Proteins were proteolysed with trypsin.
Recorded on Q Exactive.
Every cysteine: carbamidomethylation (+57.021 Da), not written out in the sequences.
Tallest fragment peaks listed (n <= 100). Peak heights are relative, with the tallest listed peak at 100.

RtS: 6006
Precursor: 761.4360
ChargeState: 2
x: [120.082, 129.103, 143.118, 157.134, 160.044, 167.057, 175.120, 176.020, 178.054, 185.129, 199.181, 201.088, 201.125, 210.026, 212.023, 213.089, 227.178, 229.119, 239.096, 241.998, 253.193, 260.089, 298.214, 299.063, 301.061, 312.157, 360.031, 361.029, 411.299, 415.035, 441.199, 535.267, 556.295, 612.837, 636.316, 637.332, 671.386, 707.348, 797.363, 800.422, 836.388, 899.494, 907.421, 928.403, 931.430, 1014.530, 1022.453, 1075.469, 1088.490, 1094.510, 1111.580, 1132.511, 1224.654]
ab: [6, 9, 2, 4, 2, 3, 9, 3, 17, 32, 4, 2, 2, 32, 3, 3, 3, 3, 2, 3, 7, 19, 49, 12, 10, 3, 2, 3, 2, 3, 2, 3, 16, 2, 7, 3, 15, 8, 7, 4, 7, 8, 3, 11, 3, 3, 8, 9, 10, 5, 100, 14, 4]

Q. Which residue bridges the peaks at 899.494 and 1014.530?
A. They sit 115.036 apart, and that matches aspartate (D) (residue mass 115.027).

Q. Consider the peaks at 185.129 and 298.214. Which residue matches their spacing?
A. The separation is 113.085, consistent with leucine or isoleucine (L/I) at residue mass 113.084.

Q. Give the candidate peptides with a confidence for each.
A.
1. ALIIPDVEPNSVVR, high

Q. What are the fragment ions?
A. y10 at 1111.58, b3 at 298.21, b2 at 185.13, y10++ at 556.30, y6 at 671.39, y1 at 175.12, y8 at 899.49, y11 at 1224.65, y7 at 800.42, a2 at 157.13, internal LI-CO at 199.18, internal PDV at 312.16, y9 at 1014.53, internal LI at 227.18, internal PD at 213.09, internal VE at 229.12, internal PDVE at 441.20, y11++ at 612.84, b4 at 411.30, internal VE-CO at 201.13

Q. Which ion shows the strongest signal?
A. At m/z 1111.580 the ion is y10, which denotes the last 10 residues (PDVEPNSVVR), charge 1+.

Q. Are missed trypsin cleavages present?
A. No missed cleavages.

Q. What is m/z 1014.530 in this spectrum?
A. The signal at m/z 1014.530 corresponds to y9, namely the last 9 residues (DVEPNSVVR), charge 1+.

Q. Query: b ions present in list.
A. b2, b3 and b4.